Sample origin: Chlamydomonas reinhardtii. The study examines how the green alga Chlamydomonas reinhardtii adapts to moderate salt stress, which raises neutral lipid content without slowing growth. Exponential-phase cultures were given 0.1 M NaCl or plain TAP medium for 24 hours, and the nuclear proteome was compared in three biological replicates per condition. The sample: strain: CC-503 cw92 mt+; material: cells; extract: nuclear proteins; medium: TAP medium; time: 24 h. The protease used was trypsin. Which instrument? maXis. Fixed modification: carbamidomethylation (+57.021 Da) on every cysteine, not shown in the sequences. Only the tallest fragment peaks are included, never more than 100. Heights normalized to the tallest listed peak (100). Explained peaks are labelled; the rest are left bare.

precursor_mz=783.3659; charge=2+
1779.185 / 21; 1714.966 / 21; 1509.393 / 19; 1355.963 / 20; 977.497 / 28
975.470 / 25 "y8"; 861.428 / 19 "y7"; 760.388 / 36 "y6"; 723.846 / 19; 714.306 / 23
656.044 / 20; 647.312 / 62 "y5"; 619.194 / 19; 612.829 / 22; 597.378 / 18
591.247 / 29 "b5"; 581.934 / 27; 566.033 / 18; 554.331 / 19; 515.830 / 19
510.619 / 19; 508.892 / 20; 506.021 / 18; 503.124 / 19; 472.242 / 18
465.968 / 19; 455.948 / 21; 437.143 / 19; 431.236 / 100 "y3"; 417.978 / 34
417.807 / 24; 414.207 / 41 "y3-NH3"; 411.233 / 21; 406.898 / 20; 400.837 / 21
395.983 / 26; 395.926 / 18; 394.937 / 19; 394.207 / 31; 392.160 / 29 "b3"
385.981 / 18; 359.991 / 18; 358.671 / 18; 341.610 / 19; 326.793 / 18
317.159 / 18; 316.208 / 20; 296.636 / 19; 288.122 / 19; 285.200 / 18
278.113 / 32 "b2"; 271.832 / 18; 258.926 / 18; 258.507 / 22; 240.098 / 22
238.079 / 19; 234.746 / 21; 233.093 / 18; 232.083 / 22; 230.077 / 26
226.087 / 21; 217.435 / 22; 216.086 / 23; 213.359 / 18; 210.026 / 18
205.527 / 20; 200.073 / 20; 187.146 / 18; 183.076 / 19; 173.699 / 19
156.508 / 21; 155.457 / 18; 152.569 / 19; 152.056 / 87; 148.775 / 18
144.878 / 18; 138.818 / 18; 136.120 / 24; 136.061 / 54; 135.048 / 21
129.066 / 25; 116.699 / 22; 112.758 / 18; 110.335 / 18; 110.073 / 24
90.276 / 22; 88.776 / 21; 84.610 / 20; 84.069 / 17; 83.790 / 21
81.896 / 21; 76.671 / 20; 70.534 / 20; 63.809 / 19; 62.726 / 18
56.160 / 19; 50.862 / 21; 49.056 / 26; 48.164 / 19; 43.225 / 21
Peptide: YNNAQNTISEQQR [99%]
Elemental formula: C63H100N22O25; Share of listed intensity explained: 16%; Source protein: CBM20 domain-containing protein (CHLRE_09g394510v5, A0A2K3DEG4); Neutral mass: 1564.717 Da